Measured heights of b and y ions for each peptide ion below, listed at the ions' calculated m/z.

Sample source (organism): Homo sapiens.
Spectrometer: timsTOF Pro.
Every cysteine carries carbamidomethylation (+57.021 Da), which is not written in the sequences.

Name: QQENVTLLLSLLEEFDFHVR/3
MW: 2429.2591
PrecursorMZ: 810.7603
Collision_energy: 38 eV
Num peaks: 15
411.246 52 y3
558.315 41 y4
599.278 55 b5
673.342 100 y5
809.435 85 y13++
813.410 35 b7
820.410 73 y6
916.501 70 y15++
949.453 54 y7
1078.495 63 y8
1126.610 42 b10
1191.579 26 y9
1304.663 44 y10
1391.695 29 y11
1504.779 52 y12

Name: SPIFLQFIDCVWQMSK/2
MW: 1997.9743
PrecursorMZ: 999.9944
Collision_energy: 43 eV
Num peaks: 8
445.245 66 b4
686.387 41 b6
833.456 53 b7
946.540 48 b8
1053.449 100 y8
1166.533 37 y9
1313.602 75 y10
1441.660 35 y11

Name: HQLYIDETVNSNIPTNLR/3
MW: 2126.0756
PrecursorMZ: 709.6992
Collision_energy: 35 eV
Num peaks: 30
266.125 5 b2
271.640 9 b4++
288.203 8 y2
357.219 8 y6++
379.209 7 b3
402.246 6 y3
503.294 10 y4
514.778 6 y9++
542.272 10 b4
550.275 11 b9++
600.346 100 y5
650.812 11 b11++
655.356 7 b5
707.833 6 b12++
713.430 15 y6
764.376 8 b13++
770.383 17 b6
827.473 21 y7
899.426 4 b7
914.505 13 y8
931.486 10 y16++
1000.473 1 b8
1028.548 12 y9
1099.542 4 b9
1127.617 12 y10
1213.585 12 b10
1300.617 6 b11
1357.707 2 y12
1414.660 5 b12
1527.744 2 b13

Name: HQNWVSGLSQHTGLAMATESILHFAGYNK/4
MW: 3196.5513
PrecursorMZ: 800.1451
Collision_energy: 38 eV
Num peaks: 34
266.125 84 b2
475.248 41 y8++
481.241 93 y4
505.246 56 b9++
552.278 53 y5
575.306 100 y10++
637.805 54 b11++
665.315 19 b5
688.329 38 b12++
690.351 70 y12++
699.346 40 y6
725.870 46 y13++
752.347 14 b6
773.381 50 b14++
791.390 57 y14++
808.900 68 b15++
809.369 50 b7
826.909 57 y15++
836.405 42 y7
874.420 93 b16++
909.939 49 b17++
949.489 27 y8
962.485 71 y18++
1009.485 12 b9
1024.984 32 b19++
1031.015 56 y19++
1125.042 30 b21++
1137.544 5 b10
1149.605 20 y10
1274.603 46 b11
1316.663 26 y25++
1323.648 48 b24++
1387.677 64 b26++
1450.733 49 y13

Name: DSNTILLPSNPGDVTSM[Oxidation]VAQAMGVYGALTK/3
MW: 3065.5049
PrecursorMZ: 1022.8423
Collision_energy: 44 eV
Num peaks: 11
531.241 27 b5
644.325 45 b6
652.366 44 y6
654.853 70 y13++
757.409 70 b7
808.456 100 y8
1006.495 59 y20++
1138.593 34 y11
1155.559 38 y23++
1209.630 57 y12
1268.643 73 y25++

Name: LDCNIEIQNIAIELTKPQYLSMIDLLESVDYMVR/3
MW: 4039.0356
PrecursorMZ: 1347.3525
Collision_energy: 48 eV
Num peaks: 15
503.192 65 b4
568.291 38 y4
616.276 49 b5
782.387 40 y6
858.403 37 b7
869.419 56 y7
1047.549 40 b18++
1111.545 49 y9
1150.587 60 y19++
1201.111 72 y20++
1224.629 23 y10
1322.174 100 y22++
1339.656 57 y11
1452.740 40 y12
1526.752 46 b13